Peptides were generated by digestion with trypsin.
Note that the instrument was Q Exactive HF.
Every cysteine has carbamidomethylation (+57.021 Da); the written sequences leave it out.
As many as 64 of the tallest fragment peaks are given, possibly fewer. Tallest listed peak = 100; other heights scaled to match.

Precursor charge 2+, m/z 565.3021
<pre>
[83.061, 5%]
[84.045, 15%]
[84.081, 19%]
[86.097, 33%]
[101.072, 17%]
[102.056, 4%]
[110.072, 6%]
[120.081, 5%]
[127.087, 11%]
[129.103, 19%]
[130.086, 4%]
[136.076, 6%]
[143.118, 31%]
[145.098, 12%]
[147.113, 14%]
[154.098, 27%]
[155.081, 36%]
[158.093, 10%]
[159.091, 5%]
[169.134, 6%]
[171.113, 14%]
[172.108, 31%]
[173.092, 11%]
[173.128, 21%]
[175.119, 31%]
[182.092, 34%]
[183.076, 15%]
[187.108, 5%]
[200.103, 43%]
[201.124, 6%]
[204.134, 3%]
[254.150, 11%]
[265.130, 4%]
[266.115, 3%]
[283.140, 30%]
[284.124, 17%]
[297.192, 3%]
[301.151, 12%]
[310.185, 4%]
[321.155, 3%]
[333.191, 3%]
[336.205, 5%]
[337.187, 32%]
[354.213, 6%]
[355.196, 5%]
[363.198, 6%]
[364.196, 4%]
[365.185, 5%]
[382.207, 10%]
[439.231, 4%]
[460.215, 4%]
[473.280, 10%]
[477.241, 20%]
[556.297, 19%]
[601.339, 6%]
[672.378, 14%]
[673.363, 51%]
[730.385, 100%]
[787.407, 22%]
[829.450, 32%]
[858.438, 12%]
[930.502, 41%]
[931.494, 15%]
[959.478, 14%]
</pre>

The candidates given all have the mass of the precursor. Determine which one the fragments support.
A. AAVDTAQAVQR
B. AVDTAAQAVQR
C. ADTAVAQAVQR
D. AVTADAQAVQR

Answer: D

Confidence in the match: near certain, 99%
Assigned peaks: 84.045 (immonium Q-NH3), 101.072 (immonium Q), 143.118 (a2), 158.093 (y1-NH3), 171.113 (b2), 175.119 (y1), 254.150 (b3-H2O), 473.280 (y4), 556.297 (prec-H2O(2+)), 601.339 (y5), 672.378 (y6), 787.407 (y7), 858.438 (y8), 959.478 (y9)
Likely interfering peptide: QATVGPVNTSR [z=2] - 200.103 (b2), 301.151 (b3), 363.198 (y3), 477.241 (y4), 673.363 (y6), 730.385 (y7), 829.450 (y8), 930.502 (y9)